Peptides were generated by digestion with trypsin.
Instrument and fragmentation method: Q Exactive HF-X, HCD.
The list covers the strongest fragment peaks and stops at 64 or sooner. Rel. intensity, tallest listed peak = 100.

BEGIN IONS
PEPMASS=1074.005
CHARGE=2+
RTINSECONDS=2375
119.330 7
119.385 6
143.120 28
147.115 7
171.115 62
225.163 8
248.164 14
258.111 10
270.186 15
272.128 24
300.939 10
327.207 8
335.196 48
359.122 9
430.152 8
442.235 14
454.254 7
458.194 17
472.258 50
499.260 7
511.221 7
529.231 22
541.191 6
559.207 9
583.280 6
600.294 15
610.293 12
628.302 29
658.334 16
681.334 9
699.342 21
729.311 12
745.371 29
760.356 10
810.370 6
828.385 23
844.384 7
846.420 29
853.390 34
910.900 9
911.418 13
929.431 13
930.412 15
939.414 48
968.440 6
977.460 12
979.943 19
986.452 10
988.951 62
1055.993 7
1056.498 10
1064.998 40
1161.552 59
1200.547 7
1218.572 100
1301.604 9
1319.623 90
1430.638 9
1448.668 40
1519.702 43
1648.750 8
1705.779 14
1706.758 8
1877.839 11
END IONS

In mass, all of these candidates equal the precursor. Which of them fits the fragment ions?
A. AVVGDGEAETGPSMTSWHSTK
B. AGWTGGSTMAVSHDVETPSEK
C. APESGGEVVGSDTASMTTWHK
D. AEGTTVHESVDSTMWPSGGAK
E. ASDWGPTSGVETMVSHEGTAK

The answer is A. In terms of matched b and y ions, the counts are 30 for A, 2 for B, 6 for C, 3 for D and 1 for E.

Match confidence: near certain, 99%
Fragment assignments:
147.115	y1
248.164	y2
335.196	y3
472.258	y4
658.334	y5
745.371	y6
846.420	y7
977.460	y8
1161.552	y10
1218.572	y11
1319.623	y12
1448.668	y13
1519.702	y14
760.356	y14++
1648.750	y15
1705.779	y16
853.390	y16++
910.900	y17++
939.414	y18++
988.951	y19++
171.115	b2
270.186	b3
327.207	b4
442.235	b5
499.260	b6
628.302	b7
699.342	b8
828.385	b9
929.431	b10
986.452	b11
1301.604	y12-H2O
844.384	y16-H2O++
930.412	y18-H2O++
979.943	y19-H2O++
610.293	b7-H2O
681.334	b8-H2O
810.370	b9-H2O
911.418	b10-H2O
968.440	b11-H2O
143.120	a2
1064.998	precursor-H2O++
258.111	internal GEA
272.128	internal VGD
359.122	internal GDGE